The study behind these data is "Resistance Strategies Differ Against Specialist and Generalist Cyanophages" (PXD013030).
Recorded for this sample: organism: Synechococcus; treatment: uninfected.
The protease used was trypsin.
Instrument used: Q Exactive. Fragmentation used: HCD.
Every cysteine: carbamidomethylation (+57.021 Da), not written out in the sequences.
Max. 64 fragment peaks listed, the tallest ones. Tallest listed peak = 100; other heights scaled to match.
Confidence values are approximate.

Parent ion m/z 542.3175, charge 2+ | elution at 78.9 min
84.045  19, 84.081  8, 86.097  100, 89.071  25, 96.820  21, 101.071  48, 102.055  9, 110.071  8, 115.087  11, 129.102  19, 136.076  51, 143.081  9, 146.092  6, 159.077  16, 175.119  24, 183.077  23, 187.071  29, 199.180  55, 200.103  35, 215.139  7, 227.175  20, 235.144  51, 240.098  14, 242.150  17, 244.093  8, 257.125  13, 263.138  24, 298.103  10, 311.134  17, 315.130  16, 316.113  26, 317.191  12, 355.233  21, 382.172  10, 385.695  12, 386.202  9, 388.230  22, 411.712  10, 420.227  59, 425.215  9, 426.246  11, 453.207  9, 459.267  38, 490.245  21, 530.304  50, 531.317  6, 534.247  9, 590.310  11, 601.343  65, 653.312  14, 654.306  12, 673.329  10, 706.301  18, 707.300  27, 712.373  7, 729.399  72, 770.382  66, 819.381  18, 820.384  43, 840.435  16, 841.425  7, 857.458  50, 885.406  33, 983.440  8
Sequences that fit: {"LLQQAAAAAAR": "almost certain, 99%"}
Elemental formula: C46H82N16O14
Explained intensity: 41%
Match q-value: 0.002
Observed mass: 1082.620 Da
Residues the ladder does not order: none
Interpreted peaks: 84.045 (immonium Q-NH3); 86.097 (immonium L/I); 101.071 (immonium Q); 175.119 (y(1)); 199.180 (a(2)); 227.175 (b(2)); 317.191 (y(3)); 355.233 (b(3)); 388.230 (y(4)); 459.267 (y(5)); 530.304 (y(6)); 601.343 (y(7)); 712.373 (y(8)-NH3); 729.399 (y(8)); 840.435 (y(9)-NH3); 857.458 (y(9))